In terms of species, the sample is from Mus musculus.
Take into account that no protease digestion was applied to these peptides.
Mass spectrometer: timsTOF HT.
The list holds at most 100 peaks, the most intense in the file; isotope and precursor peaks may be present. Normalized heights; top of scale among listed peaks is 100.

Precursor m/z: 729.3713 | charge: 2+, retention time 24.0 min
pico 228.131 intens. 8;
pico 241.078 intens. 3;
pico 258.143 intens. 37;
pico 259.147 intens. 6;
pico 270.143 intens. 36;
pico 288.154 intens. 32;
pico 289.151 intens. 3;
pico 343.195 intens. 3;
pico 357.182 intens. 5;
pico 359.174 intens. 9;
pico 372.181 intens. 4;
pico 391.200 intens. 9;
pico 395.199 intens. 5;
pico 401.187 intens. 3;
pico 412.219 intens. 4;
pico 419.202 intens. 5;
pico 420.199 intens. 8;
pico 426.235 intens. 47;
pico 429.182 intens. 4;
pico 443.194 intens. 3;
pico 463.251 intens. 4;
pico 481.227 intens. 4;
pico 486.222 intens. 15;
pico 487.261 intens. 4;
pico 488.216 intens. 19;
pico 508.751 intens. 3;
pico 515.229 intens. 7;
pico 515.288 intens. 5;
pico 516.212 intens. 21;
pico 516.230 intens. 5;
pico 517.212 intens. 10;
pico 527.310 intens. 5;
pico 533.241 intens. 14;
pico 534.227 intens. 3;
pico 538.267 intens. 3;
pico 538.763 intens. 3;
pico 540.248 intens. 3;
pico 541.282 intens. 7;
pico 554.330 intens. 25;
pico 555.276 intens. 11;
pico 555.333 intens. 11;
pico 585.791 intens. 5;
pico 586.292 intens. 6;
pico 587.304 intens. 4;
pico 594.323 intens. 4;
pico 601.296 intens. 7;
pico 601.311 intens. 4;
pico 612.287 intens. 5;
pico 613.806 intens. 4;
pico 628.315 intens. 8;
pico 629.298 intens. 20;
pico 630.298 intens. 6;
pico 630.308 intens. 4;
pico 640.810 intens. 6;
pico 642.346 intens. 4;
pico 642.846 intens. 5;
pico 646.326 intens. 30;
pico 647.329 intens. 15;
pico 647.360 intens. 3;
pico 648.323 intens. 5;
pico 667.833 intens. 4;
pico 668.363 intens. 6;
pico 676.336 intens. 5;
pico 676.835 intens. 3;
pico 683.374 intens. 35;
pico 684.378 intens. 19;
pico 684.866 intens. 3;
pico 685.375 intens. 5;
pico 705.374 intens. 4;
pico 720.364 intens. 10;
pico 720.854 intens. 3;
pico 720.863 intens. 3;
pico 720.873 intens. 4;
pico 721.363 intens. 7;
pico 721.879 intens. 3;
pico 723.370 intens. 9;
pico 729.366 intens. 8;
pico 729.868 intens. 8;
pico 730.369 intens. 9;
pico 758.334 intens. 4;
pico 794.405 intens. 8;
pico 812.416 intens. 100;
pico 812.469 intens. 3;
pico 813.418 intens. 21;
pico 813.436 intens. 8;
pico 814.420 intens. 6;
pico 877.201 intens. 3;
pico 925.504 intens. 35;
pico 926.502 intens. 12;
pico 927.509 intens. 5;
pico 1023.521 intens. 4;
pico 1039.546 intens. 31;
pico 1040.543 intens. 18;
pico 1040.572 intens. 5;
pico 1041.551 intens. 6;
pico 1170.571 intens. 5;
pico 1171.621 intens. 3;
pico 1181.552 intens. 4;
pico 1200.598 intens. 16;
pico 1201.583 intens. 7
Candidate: SSLMNLEEKPAPAA (confidence 0.99)
Formula: C62H104N16O22S
Mass error: +3.3 ppm
Source protein: Apolipoprotein A-II (Apoa2, P09813)
Assignments: 258.14 [y3]; 259.15 [y3 isotope]; 270.14 [b3-H2O]; 288.15 [b3]; 359.17 [int. LMN]; 391.20 [a4]; 401.19 [b4-H2O]; 419.20 [b4]; 426.24 [y5]; 463.25 [y9 2+]; 486.22 [int. NLEE]; 488.22 [int. MNLE]; 515.23 [b5-H2O]; 516.21 [b5-NH3]; 516.23 [b5-H2O isotope]; 517.21 [b5-NH3 isotope]; 533.24 [b5]; 554.33 [y6]; 555.33 [y6 isotope]; 585.79 [y11 2+]; 586.29 [y11 2+ isotope]; 628.32 [b6-H2O]; 629.30 [b6-NH3]; 630.30 [b6-NH3 isotope]; 640.81 [b12-NH3 2+]; 642.35 [y12 2+]; 642.85 [y12 2+ isotope]; 646.33 [b6]; 647.33 [b6 isotope]; 676.34 [b13-NH3 2+]; 676.84 [b13-NH3 2+ isotope]; 683.37 [y7]; 684.38 [y7 isotope]; 685.38 [y7 2nd isotope]; 720.36 [parent-H2O 2+]; 720.85 [parent-NH3 2+]; 720.86 [parent-H2O 2+ isotope]; 729.37 [parent 2+]; 729.87 [parent 2+ isotope]; 730.37 [parent 2+ 2nd isotope]; 758.33 [b7-NH3]; 794.41 [y8-H2O]; 812.42 [y8]; 813.42 [y8 isotope]; 814.42 [y8 2nd isotope]; 925.50 [y9]; 926.50 [y9 isotope]; 927.51 [y9 2nd isotope]; 1039.55 [y10]; 1040.54 [y10 isotope]; 1041.55 [y10 2nd isotope]; 1170.57 [y11]; 1200.60 [b11]